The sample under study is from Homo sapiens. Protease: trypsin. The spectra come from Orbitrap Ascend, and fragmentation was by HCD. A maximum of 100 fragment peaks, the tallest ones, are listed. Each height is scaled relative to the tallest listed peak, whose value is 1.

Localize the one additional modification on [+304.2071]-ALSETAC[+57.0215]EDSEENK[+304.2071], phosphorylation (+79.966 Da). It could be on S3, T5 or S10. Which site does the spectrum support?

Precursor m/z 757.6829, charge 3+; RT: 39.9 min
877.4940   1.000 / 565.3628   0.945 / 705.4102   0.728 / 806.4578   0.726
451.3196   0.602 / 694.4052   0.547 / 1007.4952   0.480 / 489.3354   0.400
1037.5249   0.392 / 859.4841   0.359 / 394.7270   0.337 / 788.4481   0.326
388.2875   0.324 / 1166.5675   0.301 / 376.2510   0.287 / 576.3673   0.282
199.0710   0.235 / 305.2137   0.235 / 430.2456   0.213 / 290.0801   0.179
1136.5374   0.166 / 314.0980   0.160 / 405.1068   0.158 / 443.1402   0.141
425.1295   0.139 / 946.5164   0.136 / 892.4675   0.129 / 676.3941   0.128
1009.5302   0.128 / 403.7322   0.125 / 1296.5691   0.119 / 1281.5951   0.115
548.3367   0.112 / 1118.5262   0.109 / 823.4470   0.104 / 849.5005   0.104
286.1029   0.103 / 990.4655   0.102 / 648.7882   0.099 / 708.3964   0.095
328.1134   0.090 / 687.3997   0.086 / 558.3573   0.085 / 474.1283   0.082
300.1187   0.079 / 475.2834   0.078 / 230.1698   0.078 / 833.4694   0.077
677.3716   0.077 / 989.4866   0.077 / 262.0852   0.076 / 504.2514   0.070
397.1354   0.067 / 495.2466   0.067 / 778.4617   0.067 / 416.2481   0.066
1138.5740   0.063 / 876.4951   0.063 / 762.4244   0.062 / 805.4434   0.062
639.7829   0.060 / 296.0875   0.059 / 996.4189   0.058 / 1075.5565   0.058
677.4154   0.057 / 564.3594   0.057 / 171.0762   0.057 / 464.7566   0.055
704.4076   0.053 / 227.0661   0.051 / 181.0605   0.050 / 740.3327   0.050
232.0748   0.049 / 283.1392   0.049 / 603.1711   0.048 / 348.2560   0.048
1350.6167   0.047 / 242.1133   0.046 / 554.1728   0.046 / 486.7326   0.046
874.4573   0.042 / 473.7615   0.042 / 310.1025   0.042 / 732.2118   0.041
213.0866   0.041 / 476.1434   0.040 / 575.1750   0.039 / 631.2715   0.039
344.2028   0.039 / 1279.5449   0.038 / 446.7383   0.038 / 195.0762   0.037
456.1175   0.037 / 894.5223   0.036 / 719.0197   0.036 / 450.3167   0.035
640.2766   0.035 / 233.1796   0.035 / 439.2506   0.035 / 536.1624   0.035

Site = S10; peptide = [+304.2071]-ALSETAC[+57.0215]EDS[+79.9663]EENK[+304.2071]. Take b5 at 806.4578, b6 at 877.4940 and b7 at 1037.5249: this evidence fits S10 and not T5. With the modification on S10 there is a fit to b4 at 705.4102, b5 at 806.4578 and b6 at 877.4940; with it on S3 there is not.

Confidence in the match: very strong
Fragment ions: 451.3196 -> y1; 565.3628 -> y2; 694.4052 -> y3; 823.4470 -> y4; 376.2510 -> b1; 489.3354 -> b2; 576.3673 -> b3; 705.4102 -> b4; 806.4578 -> b5; 877.4940 -> b6; 1037.5249 -> b7; 1166.5675 -> b8; 1281.5951 -> b9; 548.3367 -> y2-NH3; 676.3941 -> y3-H2O; 805.4434 -> y4-H2O; 892.4675 -> y5-H3PO4; 446.7383 -> y5-H3PO4^2; 1007.4952 -> y6-H3PO4; 504.2514 -> y6-H3PO4^2; 1136.5374 -> y7-H3PO4; 1296.5691 -> y8-H3PO4; 648.7882 -> y8-H3PO4^2; 558.3573 -> b3-H2O; 687.3997 -> b4-H2O; 788.4481 -> b5-H2O; 859.4841 -> b6-H2O; 1350.6167 -> b10-H3PO4; 348.2560 -> a1; 677.4154 -> a4; 778.4617 -> a5; 849.5005 -> a6; 1009.5302 -> a7; 1138.5740 -> a8; 232.0748 -> int(AC[+57.0215]); 262.0852 -> int(C[+57.0215]E-CO); 290.0801 -> int(C[+57.0215]E); 405.1068 -> int(C[+57.0215]ED); 476.1434 -> int(AC[+57.0215]ED); 305.2137 -> whole tag